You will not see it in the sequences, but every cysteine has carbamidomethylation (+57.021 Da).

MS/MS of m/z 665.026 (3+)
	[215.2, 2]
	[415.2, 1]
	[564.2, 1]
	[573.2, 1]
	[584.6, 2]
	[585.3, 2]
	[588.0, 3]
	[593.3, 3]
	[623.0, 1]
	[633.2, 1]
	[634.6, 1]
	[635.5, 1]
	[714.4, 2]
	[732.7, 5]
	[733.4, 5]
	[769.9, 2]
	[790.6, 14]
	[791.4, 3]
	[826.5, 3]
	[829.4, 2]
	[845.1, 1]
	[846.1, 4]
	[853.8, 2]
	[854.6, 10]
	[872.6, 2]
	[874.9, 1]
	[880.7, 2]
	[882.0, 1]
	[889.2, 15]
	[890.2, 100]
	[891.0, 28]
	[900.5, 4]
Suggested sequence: TIAQDYGVLK(+4.03)ADEGISFR(+6.02)
Reliability: confident
Not ruled out: none in contention
Modified residues: a SILAC label on K10 and a heavy SILAC label on R18
Formula: C82[13C]6H135[2H]4N23O29
Theoretical neutral mass: 1992.0561 Da
Intensity explained: 60%
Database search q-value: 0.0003
Protein: Peroxiredoxin-1 (PRDX1, Q06830)
Protein's organism: Homo sapiens
Order not shown by the fragments: T1-I2, D5-K10, A11-D12, G14-R18
Annotation:
215.2  b2
585.3  y5
714.4  y6
790.6  y14(2+)
854.6  y15(2+)
890.2  y16(2+)
900.5  y8

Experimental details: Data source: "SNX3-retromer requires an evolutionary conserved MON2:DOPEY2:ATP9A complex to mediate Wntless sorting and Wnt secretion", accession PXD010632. The sample is from Homo sapiens. Recorded for this sample: strain: RPE-1; material: cell lysate; extract: GFP nanotrap immunoprecipitation; silac channels: GFP (light), GFP-SNX3 (medium), GFP-SNX12 (heavy). Cleavage enzyme: trypsin. Peptides were fragmented with CID and the spectra were recorded on LTQ Orbitrap Velos. Fragment tolerance: 0.5 m/z.